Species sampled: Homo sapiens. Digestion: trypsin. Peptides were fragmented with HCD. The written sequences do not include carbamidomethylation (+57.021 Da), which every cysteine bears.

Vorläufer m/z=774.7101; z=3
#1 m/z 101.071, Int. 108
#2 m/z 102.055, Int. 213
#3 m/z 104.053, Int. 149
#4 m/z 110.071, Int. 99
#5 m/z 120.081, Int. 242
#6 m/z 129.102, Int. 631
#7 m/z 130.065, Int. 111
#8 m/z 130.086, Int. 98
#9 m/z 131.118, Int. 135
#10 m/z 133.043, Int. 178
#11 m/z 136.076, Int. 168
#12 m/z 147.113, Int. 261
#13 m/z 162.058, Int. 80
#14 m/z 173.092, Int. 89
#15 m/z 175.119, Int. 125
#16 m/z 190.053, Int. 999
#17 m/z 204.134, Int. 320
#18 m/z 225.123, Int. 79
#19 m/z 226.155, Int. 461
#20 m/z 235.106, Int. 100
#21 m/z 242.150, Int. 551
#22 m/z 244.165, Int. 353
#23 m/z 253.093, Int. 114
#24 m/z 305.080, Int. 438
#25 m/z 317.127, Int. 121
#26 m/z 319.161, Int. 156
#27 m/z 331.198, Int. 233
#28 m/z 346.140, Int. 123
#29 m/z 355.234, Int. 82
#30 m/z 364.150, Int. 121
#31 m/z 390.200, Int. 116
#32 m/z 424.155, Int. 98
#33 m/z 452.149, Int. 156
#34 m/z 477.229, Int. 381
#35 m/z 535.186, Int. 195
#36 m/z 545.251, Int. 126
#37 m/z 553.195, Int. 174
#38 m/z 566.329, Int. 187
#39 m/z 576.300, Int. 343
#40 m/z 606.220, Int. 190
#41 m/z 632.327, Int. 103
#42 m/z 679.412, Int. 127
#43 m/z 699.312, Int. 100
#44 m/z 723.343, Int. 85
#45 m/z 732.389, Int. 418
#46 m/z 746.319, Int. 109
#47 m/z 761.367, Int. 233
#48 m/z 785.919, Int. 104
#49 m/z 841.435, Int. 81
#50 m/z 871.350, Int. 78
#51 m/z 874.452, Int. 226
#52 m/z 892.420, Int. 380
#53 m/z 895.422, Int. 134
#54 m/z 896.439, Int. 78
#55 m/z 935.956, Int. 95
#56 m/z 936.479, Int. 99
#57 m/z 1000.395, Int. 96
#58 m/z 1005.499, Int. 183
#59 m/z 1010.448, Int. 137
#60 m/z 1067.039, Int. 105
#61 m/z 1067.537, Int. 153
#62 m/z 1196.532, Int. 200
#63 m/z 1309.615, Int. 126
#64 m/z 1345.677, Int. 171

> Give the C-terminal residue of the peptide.
It is lysine (K).

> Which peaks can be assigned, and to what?
147.113: y1
204.134: y2
319.161: y3
390.200: y4
477.229: y5
576.300: y6
732.389: y8
892.420: y9
1005.499: y10
1345.677: y14
785.919: y16^2
1067.039: y21^2
190.053: b1
305.080: b2
452.149: b3
553.195: b4
129.102: y1-H2O
130.086: y1-NH3
841.435: y17-NH3^2
535.186: b4-H2O
606.220: b5-H2O
162.058: a1
424.155: a3
173.092: internal TA
226.155: internal PK
317.127: internal CGV
346.140: internal DFT-H2O
364.150: internal DFT
566.329: internal PKPATA
101.071: immonium Q
104.053: immonium M
120.081: immonium F
133.043: immonium C(cam)
1067.537: y21^2 iso1

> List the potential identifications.
(+42.01)-M(+15.99)DFTAQPKPATALCGVVSADGK (99%)

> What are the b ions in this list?
b1, b2, b3 and b4.

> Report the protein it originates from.
Sister chromatid cohesion protein PDS5 homolog A (PDS5A, Q29RF7), residues 1 to 22.

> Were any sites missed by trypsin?
Zero.

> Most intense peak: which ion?
Peak m/z 190.053 -> b1: the first residue (M), charge 1+.